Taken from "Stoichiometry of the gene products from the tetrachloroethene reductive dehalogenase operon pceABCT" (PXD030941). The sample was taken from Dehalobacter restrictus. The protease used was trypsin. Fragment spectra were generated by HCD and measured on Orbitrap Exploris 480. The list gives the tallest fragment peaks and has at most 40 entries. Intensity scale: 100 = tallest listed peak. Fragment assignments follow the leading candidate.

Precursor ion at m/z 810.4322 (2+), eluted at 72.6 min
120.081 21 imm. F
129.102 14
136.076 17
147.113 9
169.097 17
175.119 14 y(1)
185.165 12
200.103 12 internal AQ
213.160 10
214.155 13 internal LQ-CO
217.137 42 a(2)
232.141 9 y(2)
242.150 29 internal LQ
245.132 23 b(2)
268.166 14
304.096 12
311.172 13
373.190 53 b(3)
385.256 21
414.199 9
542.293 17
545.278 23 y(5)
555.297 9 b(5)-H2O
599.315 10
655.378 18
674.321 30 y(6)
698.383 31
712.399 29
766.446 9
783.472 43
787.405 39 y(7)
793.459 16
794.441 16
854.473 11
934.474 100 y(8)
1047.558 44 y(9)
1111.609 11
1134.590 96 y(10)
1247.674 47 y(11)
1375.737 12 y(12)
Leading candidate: MLQLSIFLENAQGR
Certainty: 0.99
Chemical formula: C71H118N20O21S; Share of listed intensity explained: 63%; Protein: Amino acid-binding protein (GQ588_11135, A0A857DL44); Protein's organism: Dehalobacter restrictus